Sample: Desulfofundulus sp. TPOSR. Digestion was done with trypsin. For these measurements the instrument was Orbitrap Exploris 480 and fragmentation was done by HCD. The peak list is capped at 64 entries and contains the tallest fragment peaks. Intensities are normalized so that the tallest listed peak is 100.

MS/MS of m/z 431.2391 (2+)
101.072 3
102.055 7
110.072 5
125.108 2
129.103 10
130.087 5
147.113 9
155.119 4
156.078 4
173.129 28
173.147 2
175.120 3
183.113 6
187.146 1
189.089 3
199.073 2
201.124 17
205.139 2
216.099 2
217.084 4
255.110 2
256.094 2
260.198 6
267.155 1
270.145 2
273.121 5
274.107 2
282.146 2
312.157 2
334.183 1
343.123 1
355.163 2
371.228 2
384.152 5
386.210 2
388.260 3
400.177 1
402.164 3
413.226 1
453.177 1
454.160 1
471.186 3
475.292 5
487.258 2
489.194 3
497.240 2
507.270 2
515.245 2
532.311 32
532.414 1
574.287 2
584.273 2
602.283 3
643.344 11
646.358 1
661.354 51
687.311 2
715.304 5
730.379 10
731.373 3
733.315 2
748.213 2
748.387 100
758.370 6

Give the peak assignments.
immonium Q: 101.072
immonium E: 102.055
y1-H2O: 129.103
y1-NH3: 130.087
y1: 147.113
a2: 173.129
b2-H2O: 183.113
SE-CO internal: 189.089
SE-H2O internal: 199.073
b2: 201.124
SQ internal: 216.099
SE internal: 217.084
GSQ-H2O internal: 255.110
y2: 260.198
GSQ internal: 273.121
b3-H2O: 312.157
y3-NH3: 371.228
y3: 388.260
EGSQ internal: 402.164
y4: 475.292
y5: 532.311
a6: 574.287
b6-H2O: 584.273
b6: 602.283
y6-H2O: 643.344
y6: 661.354
y7-H2O: 730.379
y7: 748.387

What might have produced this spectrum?
LSEGSQLK
Estimated probability: 0.99

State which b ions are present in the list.
b2 and b6.